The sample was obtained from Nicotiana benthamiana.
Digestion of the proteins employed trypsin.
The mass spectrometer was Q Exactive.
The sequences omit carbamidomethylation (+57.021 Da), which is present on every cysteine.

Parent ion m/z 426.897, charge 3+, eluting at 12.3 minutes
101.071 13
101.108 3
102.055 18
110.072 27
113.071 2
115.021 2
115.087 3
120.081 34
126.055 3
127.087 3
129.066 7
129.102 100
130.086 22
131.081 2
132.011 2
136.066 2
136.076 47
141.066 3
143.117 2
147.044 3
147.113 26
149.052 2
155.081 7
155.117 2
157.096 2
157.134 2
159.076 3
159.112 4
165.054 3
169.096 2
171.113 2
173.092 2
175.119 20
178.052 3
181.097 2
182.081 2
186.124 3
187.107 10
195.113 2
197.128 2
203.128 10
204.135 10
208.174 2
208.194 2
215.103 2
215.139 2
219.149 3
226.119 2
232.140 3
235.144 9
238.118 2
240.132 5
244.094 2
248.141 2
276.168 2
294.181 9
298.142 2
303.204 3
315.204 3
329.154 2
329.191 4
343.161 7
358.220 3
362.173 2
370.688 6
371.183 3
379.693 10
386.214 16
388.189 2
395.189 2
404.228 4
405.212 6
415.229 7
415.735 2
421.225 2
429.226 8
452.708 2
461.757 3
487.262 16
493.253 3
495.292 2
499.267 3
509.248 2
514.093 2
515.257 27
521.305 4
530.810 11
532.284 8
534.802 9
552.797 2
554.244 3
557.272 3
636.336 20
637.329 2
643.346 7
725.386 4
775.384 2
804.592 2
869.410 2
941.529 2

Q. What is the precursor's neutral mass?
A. 1277.669 Da, the result of (m/z minus 1.00728) times 3.

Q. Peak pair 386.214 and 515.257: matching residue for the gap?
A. The observed gap, 129.043, agrees with the residue mass of glutamate (E), 129.043.

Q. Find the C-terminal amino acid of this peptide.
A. Residue: lysine (K).

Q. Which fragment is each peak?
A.
y1 +K 147.113
y2 +F 294.181
y4 +VQ 521.305
y5 +D 636.336
b3 +RAT 329.191
b4 +G 386.214
b5 +E 515.257
b6 +K 643.346
b7^2 +D 379.693
b8^2 +V 429.226
b9^2 +Q 493.253
y1-H2O 129.102
y1-NH3 130.086
y2-H2O 276.168
y3-H2O 404.228
y3-NH3 405.212
b7-H2O^2 370.688
b7-NH3^2 371.183
a4 358.220
a5 487.262
p-NH3^3 421.225
int. DVQ 343.161
Imm-Q 101.071
Imm-K 101.108
Imm-E 102.055
Imm-F 120.081

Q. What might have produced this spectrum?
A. RATGEKDVQFK
Certainty: 99%

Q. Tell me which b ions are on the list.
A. b3, b4, b5, b6, b7, b8 and b9.

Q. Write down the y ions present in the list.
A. y1, y2, y4 and y5.

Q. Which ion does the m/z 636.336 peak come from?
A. m/z 636.336 represents y5, namely the last 5 residues (DVQFK), charge 1+.